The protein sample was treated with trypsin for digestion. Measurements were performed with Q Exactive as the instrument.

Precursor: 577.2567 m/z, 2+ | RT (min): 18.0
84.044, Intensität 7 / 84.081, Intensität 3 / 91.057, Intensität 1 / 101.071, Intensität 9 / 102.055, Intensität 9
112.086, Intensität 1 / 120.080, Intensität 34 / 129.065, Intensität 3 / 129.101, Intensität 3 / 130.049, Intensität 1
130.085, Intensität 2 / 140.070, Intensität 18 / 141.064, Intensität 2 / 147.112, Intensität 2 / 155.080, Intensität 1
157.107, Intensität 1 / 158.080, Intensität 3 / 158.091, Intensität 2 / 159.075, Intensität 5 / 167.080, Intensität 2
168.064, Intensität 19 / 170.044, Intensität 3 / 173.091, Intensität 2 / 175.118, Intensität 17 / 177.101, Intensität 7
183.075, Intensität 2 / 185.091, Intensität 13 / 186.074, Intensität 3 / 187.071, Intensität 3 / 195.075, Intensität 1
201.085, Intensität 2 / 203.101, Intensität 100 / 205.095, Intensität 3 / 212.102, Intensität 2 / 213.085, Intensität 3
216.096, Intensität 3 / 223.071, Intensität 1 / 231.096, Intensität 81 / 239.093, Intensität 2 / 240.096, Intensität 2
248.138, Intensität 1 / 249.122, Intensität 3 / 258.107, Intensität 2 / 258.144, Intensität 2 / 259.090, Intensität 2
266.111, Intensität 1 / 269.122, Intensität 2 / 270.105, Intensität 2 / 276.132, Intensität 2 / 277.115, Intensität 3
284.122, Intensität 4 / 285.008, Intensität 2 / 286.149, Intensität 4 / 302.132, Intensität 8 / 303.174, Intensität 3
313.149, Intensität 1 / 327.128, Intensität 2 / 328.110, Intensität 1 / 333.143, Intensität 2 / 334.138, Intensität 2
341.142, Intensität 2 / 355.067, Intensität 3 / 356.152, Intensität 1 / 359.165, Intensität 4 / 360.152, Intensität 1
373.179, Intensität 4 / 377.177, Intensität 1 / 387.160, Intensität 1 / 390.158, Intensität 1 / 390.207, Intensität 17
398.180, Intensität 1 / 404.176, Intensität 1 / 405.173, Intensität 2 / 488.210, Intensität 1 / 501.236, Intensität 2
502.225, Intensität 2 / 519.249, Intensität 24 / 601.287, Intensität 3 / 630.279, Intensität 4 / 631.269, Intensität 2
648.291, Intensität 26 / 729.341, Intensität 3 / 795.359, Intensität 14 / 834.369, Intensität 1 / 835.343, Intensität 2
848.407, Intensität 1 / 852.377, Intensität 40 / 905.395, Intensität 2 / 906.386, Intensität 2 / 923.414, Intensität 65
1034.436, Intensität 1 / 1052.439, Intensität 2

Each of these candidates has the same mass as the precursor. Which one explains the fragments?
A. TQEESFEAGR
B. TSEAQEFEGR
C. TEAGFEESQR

C

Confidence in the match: near certain, 99%
Assigned peaks: 175.118 y1; 303.174 y2; 390.207 y3; 519.249 y4; 648.291 y5; 795.359 y6; 398.180 y6^2+; 852.377 y7; 923.414 y8; 231.096 b2; 302.132 b3; 157.107 y1-H2O; 158.091 y1-NH3; 286.149 y2-NH3; 373.179 y3-NH3; 501.236 y4-H2O; 502.225 y4-NH3; 630.279 y5-H2O; 631.269 y5-NH3; 834.369 y7-H2O; 835.343 y7-NH3; 906.386 y8-NH3; 1034.436 y9-H2O; 213.085 b2-H2O; 284.122 b3-H2O; 341.142 b4-H2O; 488.210 b5-H2O; 203.101 a2; 129.065 AG internal; 173.091 EA-CO internal; 177.101 GF-CO internal; 183.075 EA-H2O internal; 201.085 EA internal; 205.095 GF internal; 216.096 SQ internal; 240.096 EAG-H2O internal; 249.122 FE-CO internal; 258.107 EAG internal; 259.090 EE internal; 276.132 AGF internal; 277.115 FE internal; 334.138 GFE internal; 405.173 EAGF internal; 84.044 imm(E-H2O); 101.071 imm(Q); 102.055 imm(E); 112.086 imm(R-NH3); 120.080 imm(F)